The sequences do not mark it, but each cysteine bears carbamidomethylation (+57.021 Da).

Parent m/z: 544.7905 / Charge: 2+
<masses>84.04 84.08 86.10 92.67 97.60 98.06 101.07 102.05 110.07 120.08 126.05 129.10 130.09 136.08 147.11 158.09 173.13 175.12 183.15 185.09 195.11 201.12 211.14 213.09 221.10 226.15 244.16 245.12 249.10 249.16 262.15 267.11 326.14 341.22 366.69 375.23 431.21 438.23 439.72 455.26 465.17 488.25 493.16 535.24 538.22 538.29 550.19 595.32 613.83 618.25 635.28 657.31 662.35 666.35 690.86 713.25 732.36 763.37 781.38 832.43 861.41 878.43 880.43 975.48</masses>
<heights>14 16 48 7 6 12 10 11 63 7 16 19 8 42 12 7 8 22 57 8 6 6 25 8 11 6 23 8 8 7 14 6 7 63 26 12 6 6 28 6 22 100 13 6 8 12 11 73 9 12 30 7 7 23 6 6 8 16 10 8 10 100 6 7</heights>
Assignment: LPPS[+27.9949]PNNPPK [90%]
Formula: C49H77N13O15
Monoisotopic mass: 1087.5662 Da
Mass error: +0.2 ppm
Share of listed intensity explained: 55%
Bonds covered: 8 of 9
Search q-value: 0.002
Protein's organism: Homo sapiens
Measured neutral mass: 1087.566 Da
Fragment matches: 147.11 (y1); 244.16 (y2); 341.22 (y3); 455.26 (y4); 666.35 (y6); 781.38 (y7); 878.43 (y8); 439.72 (y8++); 975.48 (y9); 488.25 (y9++); 211.14 (b2); 129.10 (y1-H2O); 130.09 (y1-NH3); 226.15 (y2-H2O); 438.23 (y4-NH3); 763.37 (y7-H2O); 861.41 (y8-NH3); 183.15 (a2); 185.09 (int(PS[+27.9949]-CO)); 195.11 (int(PP)); 213.09 (int(PS[+27.9949])); 326.14 (int(PNN)); 538.22 (int(PS[+27.9949]PNN)); 635.28 (int(PPS[+27.9949]PNN)); 84.08 (imm. K-NH3); 86.10 (imm. L/I)

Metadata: Biological source: Homo sapiens. Sample details: material: saliva. Proteins were subjected to digestion with trypsin. Fragmentation: HCD; instrument: Q Exactive.